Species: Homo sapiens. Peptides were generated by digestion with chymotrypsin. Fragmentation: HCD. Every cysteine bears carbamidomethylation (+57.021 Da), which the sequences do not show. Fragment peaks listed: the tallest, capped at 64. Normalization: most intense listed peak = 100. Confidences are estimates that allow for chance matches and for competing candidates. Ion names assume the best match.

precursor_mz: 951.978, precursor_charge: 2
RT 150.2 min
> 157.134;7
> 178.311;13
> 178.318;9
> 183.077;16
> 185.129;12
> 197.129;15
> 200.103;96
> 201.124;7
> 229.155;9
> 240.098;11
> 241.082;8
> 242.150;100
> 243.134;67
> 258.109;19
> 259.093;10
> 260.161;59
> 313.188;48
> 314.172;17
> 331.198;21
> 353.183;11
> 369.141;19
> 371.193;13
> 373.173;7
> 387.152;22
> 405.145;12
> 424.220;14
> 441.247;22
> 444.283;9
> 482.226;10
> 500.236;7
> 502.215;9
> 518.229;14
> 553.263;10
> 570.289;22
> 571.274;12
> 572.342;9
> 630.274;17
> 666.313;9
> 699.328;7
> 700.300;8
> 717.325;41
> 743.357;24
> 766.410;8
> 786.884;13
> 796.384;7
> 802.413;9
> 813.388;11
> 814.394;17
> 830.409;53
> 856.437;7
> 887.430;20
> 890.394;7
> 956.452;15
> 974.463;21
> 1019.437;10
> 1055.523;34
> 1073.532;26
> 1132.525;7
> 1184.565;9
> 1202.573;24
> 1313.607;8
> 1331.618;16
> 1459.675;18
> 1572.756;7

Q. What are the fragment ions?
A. 260.161 [y2], 331.198 [y3], 444.283 [y4], 572.342 [y5], 200.103 [b2], 313.188 [b3], 441.247 [b4], 570.289 [b5], 717.325 [b6], 830.409 [b7], 887.430 [b8], 974.463 [b9], 1073.532 [b10], 1202.573 [b11], 1331.618 [b12], 1459.675 [b13], 1572.756 [b14], 242.150 [y2-H2O], 243.134 [y2-NH3], 314.172 [y3-NH3], 183.077 [b2-NH3], 424.220 [b4-NH3], 553.263 [b5-NH3], 700.300 [b6-NH3], 766.410 [b7-CH4SO], 813.388 [b7-NH3], 956.452 [b9-H2O], 1055.523 [b10-H2O], 1184.565 [b11-H2O], 1313.607 [b12-H2O], 802.413 [a7], 157.134 [internal LA-CO], 185.129 [internal LA], 240.098 [internal QE-H2O], 241.082 [internal EE-H2O], 258.109 [internal QE], 259.093 [internal EE], 353.183 [internal IQE-H2O], 369.141 [internal EEQ-H2O], 371.193 [internal IQE], 373.173 [internal GSVE], 387.152 [internal EEQ], 405.145 [internal QEM[Oxidation]], 500.236 [internal EEQL], 518.229 [internal IQEM[Oxidation]]

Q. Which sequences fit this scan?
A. AQIQEM[Oxidation]IGSVEEQLAQL (99%)

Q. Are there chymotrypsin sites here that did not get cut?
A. 1, on the C-terminal side of L14.